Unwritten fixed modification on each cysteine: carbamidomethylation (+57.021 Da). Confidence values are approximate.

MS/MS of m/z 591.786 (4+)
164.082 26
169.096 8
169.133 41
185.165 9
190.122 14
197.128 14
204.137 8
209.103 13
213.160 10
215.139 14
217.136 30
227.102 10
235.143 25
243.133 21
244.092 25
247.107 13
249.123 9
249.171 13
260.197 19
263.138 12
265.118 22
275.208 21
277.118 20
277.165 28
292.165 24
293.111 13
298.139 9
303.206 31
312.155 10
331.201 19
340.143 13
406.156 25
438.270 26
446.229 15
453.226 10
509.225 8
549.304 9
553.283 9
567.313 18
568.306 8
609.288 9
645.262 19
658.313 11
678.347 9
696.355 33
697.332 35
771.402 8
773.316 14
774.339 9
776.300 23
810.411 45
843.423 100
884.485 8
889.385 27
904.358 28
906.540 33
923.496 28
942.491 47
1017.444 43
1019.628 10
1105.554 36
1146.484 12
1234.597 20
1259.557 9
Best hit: IMAHSSFDQLEYVFEEYKK
Posterior probability: 99%
Modified residues: none
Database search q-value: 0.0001
Protein match: Annexin (AaeL_AAEL005426, A0A1S4FAH8)
Residues: 199-217
Species: Aedes aegypti
Observed mass: 2363.115 Da
Order taken from the database: I1-H4, S5-D8
Ions assigned:
- a2, 217.136
- y2, 275.208
- MAH internal, 340.143
- y3, 438.270
- b4, 453.226
- b9++, 509.225
- y4-H2O, 549.304
- y8++, 553.283
- y4, 567.313
- y5-H2O, 678.347
- y5, 696.355
- y6, 843.423
- b8, 889.385
- y7, 942.491
- b9, 1017.444
- y8, 1105.554
- y9, 1234.597

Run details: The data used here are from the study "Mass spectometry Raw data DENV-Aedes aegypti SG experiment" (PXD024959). The study covers Aedes aegypti and Dengue virus. The study looks for Aedes aegypti salivary gland proteins that bind dengue virus particles. Sucrose-purified DENV2 virions were incubated with or without salivary gland extract, re-purified on a sucrose gradient and analysed by LC-MS/MS in three biological replicates. Candidate binders were then tested by RNAi in cells and mosquitoes. For digestion, trypsin was used.